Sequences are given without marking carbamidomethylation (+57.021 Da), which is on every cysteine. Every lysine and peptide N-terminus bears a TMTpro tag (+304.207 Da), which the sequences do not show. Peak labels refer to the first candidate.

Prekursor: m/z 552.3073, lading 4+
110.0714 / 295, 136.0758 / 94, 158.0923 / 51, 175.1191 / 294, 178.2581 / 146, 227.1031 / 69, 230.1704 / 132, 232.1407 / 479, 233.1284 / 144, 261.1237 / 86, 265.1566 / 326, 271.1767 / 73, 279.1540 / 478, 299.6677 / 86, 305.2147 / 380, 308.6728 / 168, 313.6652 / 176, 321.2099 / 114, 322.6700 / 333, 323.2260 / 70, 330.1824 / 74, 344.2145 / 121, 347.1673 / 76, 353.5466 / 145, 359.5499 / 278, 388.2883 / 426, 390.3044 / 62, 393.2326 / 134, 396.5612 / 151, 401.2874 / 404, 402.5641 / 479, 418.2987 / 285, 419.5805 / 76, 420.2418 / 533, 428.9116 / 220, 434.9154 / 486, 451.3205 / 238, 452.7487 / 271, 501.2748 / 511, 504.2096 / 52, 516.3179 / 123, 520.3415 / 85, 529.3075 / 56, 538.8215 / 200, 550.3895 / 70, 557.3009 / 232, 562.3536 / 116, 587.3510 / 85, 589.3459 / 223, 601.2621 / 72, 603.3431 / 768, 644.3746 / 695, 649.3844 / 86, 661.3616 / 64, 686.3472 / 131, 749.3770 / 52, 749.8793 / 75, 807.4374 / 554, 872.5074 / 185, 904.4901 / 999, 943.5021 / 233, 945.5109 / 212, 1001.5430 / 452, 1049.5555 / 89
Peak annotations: {"y1": 175.1191, "y3": 401.2874, "y4": 516.3179, "y5": 587.3510, "y6": 644.3746, "y7": 807.4374, "y8": 904.4901, "y8++": 452.7487, "y9": 1001.5430, "y9++": 501.2748, "b1": 420.2418, "b2": 557.3009, "b2++": 279.1540, "b3++": 322.6700, "b4++": 538.8215, "b4+++": 359.5499, "b5++": 603.3431, "b5+++": 402.5641, "b6+++": 434.9154, "y1-NH3": 158.0923, "y2-NH3": 271.1767, "b3-H2O++": 313.6652, "a2": 529.3075, "int EP": 227.1031, "int PY-CO": 233.1284, "int PY": 261.1237, "int PYGAD": 504.2096, "int SK": 520.3415, "int KE": 562.3536, "int PPYGAD": 601.2621, "int SKE": 649.3844, "Imm-H": 110.0714, "Imm-Y": 136.0758, "tag ion": 305.2147}
Shortlist:
* DHSKEPPYGADILR | 0.99
Mods: only the fixed ones | Chemical formula: C86[13C]14H158N22[15N]4O29 | Calculated monoisotopic mass: 2205.2039 Da | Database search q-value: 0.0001 | Protein match: Isoleucine--tRNA ligase, mitochondrial (Iars2, Q8BIJ6) | Organism: Mus musculus | Residues the ladder does not order: none

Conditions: Taxonomy: Mus musculus. The sample: material: heart. The digestion used trypsin. Spectra were acquired by HCD fragmentation; the instrument was Orbitrap Fusion Lumos.